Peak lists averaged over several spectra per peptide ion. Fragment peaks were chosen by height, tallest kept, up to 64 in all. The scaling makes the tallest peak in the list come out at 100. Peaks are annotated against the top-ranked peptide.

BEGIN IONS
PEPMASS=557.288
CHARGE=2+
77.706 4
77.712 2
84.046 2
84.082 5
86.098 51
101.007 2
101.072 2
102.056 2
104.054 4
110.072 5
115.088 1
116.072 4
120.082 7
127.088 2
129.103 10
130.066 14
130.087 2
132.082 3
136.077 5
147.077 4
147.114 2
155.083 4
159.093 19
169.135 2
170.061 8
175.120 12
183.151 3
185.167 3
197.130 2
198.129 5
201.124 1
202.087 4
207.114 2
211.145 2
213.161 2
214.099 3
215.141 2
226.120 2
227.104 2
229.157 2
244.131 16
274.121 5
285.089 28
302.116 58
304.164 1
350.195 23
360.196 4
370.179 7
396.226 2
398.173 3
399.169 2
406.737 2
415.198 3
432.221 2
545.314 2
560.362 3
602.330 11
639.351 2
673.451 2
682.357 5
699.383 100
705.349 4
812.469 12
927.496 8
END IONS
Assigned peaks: 84.05 Imm-E-H2O; 86.10 Imm-L/I; 101.07 Imm-Q; 102.06 Imm-E; 127.09 int PG-CO; 155.08 int PG; 159.09 Imm-W; 175.12 y1; 183.15 int IP-CO; 211.15 int IP; 274.12 a2; 302.12 b2; 304.16 y2; 350.20 y6^2; 396.23 int PGLQ; 406.74 y7^2; 415.20 b3; 432.22 y3; 545.31 y4; 602.33 y5; 682.36 b6; 699.38 y6; 812.47 y7; 927.50 y8
Best match: WDIPGLQER (0.99)
Modified residues: none
Formula: C50H76N14O15
Monoisotopic mass: 1112.5615 Da
Intensity explained: 64%
Order not fixed by the main ion series: none

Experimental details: Sample species: Escherichia coli. Frag. method: HCD.